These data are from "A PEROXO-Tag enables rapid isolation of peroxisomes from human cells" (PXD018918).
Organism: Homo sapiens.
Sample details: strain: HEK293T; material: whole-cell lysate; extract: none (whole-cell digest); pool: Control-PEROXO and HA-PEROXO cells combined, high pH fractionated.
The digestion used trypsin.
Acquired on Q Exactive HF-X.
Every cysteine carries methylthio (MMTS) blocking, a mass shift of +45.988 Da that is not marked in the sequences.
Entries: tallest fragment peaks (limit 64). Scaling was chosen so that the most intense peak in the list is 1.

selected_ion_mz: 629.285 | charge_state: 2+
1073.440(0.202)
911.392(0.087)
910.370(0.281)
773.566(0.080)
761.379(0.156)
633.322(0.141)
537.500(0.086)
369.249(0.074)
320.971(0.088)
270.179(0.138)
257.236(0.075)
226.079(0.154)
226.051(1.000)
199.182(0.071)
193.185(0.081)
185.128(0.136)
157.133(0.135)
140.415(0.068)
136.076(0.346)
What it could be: {"LAYCQSEELR": "probable, 90%"}
Modified residues: only the fixed ones
Elemental formula: C52H84N14O18S2
Backbone bonds with an ion: 4 of 9
Protein: DNA primase large subunit (PRIM2, P49643)
Location: 108-117
Measured neutral mass: 1256.555 Da
Residues the ladder does not order: L1-A2, S6-R10
Ion assignments: 136.076 immonium Y, 910.370 y7, 1073.440 y8, 761.379 y6, 633.322 y5, 185.128 b2, 157.133 a2